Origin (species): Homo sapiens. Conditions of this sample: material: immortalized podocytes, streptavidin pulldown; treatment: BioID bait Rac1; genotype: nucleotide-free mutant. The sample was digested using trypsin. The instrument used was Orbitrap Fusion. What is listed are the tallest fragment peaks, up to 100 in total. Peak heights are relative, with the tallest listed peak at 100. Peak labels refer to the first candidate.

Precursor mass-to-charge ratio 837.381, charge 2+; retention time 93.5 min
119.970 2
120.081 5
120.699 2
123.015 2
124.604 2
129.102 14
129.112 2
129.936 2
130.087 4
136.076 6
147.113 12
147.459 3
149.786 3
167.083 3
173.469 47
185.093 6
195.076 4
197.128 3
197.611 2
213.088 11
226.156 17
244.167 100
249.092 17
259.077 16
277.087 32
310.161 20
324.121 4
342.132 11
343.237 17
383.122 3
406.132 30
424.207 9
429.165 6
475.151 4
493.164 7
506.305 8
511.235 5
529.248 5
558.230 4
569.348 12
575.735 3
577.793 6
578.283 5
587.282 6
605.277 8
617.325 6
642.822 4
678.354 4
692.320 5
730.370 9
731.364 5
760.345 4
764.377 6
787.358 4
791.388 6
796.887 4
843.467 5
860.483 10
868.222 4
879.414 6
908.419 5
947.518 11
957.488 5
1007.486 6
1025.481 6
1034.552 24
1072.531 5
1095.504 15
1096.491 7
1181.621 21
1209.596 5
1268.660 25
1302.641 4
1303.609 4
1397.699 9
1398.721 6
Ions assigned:
| m/z | ion |
|---|---|
| 147.11 | y1 +K |
| 244.17 | y2 +P |
| 343.24 | y3 +V |
| 506.31 | y4 +Y |
| 860.48 | y5 +K(bio) |
| 947.52 | y6 +S |
| 1034.55 | y7 +S |
| 1181.62 | y8 +F |
| 1268.66 | y9 +S |
| 1397.70 | y10 +E |
| 277.09 | b2 +M(ox)E |
| 406.13 | b3 +E |
| 493.16 | b4 +S |
| 129.10 | y1-18 |
| 130.09 | y1-17 |
| 226.16 | y2-18 |
| 843.47 | y5-17 |
| 213.09 | b2-64 |
| 259.08 | b2-18 |
| 342.13 | b3-64 |
| 429.17 | b4-64 |
| 475.15 | b4-18 |
| 575.74 | b8-18^2 |
| 249.09 | a2 |
| 511.24 | int(SSK(bio)-18) |
| 529.25 | int(SSK(bio)) |
| 692.32 | int(SSK(bio)Y) |
| 120.08 | imm F |
| 136.08 | imm Y |
Candidate: M(ox)EESFSSK(bio)YVPK, very likely
Modifications: oxidation on M1 and biotinylation on K8
Calculated monoisotopic mass: 1672.7477 Da
Matched intensity: 60%
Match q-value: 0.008
Precursor neutral mass: 1672.747 Da